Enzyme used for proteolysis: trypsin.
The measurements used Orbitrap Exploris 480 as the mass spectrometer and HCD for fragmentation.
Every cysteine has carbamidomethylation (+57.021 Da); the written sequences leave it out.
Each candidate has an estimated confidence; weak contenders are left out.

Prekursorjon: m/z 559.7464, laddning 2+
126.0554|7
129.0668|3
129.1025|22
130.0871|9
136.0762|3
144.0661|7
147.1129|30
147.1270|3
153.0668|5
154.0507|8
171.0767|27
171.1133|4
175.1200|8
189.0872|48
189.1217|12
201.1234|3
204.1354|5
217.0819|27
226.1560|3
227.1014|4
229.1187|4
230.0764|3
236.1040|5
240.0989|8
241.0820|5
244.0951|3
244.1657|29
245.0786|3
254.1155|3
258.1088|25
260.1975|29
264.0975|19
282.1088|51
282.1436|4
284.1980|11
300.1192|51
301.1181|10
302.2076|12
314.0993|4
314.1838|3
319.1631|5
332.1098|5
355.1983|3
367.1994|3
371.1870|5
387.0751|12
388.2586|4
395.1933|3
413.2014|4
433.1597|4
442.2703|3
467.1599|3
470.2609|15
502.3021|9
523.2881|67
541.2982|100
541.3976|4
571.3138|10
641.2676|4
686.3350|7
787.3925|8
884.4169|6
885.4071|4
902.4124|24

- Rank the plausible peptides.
  SEDTDTPEPK (confidence 99%)

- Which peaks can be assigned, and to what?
  y1-H2O+: 129.1025
y1-NH3+: 130.0871
y1+: 147.1129
a2+: 189.0872
b2+: 217.0819
y2-H2O+: 226.1560
y2+: 244.1657
b3-H2O+: 314.0993
b3+: 332.1098
y3-H2O+: 355.1983
b4+: 433.1597
y4+: 470.2609
y5+: 571.3138
y6+: 686.3350
y7+: 787.3925
y8+: 902.4124

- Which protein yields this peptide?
  Ran-specific GTPase-activating protein (732903, Q1HQ76), residues 184 to 193.

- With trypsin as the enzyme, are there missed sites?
  There are none.

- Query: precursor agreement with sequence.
  theoretical_mz=559.7460; error=+0.7 ppm.